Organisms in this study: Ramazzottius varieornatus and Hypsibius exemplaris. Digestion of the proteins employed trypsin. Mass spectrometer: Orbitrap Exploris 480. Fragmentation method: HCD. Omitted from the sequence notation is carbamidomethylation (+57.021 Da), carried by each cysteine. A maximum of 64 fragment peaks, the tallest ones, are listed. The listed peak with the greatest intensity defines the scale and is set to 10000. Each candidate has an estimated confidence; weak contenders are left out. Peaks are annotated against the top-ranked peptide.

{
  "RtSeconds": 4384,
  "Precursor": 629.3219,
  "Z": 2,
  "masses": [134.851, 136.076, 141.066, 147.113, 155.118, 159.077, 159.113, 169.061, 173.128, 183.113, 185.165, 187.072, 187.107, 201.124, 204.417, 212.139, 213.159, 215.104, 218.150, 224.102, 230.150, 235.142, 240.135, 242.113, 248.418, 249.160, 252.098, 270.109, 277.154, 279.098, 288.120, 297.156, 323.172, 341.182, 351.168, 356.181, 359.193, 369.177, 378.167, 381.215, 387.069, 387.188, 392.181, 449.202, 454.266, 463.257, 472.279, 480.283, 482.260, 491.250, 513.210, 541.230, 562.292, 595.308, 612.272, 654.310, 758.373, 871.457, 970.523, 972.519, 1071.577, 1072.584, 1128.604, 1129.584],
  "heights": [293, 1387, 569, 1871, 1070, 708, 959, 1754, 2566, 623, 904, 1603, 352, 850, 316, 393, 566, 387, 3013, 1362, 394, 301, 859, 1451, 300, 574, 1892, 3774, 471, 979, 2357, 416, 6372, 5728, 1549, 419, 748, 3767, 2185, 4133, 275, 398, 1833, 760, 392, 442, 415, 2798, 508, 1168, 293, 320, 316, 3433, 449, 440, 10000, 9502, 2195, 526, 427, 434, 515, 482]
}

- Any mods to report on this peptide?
  Modifications to report: none.

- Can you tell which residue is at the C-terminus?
  Residue: lysine (K).

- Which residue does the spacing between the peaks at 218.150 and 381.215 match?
  The gap is 163.065, which matches tyrosine (Y), residue mass 163.063.

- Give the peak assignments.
  147.113 is y1 +K | 218.150 is y2 +A | 381.215 is y3 +Y | 480.283 is y4 +V | 595.308 is y5 +D | 758.373 is y6 +Y | 871.457 is y7 +L | 970.523 is y8 +V | 1071.577 is y9 +T | 1128.604 is y10 +G | 187.072 is b2 +EG | 288.120 is b3 +T | 387.188 is b4 +V | 201.124 is y2-NH3 | 463.257 is y4-NH3 | 169.061 is b2-H2O | 270.109 is b3-H2O | 369.177 is b4-H2O | 482.260 is b5-H2O | 159.077 is a2 | 359.193 is a4 | 185.165 is int(VL-CO) | 187.107 is int(DV-CO) | 213.159 is int(VL) | 215.104 is int(DV) | 249.160 is int(LY-CO) | 277.154 is int(LY) | 279.098 is int(YD) | 378.167 is int(YDV) | 392.181 is int(LYD) | 449.202 is int(DVYA) | 491.250 is int(VLYD) | 541.230 is int(YDVY) | 136.076 is Imm-Y | 1072.584 is y9 iso1

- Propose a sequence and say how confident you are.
  EGTVLYDVYAK, 0.99

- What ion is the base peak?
  m/z 758.373 represents y6, namely the last 6 residues (YDVYAK), charge 1+.

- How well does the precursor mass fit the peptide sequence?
  Calc. m/z 629.3217, error +0.3 ppm.